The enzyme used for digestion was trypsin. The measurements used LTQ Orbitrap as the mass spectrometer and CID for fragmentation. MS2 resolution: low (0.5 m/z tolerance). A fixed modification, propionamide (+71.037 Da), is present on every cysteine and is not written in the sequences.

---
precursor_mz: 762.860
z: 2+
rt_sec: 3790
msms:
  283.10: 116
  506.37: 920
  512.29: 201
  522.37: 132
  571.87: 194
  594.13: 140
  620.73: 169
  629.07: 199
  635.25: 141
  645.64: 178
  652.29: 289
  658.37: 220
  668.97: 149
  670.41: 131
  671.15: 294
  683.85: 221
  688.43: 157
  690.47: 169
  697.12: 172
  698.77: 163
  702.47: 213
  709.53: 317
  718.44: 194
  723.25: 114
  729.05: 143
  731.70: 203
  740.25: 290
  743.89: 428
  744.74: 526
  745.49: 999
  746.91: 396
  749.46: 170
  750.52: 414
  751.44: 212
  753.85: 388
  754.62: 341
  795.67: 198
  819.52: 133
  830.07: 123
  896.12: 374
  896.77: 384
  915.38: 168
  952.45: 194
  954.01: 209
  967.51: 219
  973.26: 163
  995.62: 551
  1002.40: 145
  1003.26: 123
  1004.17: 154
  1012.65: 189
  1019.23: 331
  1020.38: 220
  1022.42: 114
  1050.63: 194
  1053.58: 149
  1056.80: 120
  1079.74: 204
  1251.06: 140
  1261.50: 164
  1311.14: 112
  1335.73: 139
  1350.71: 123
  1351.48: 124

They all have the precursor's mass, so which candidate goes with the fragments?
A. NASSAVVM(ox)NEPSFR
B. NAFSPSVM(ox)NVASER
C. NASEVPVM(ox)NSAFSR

(A)
Totals of matched b and y ions: 9 for A, 2 for B and 4 for C.

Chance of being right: 99%
Ions assigned: 506.37: y4, 512.29: b6-H2O, 635.25: y5, 670.41: y12^2, 749.46: y6, 753.85: prec-H2O^2, 896.77: y7, 995.62: y8, 1002.40: b10-NH3, 1350.71: b13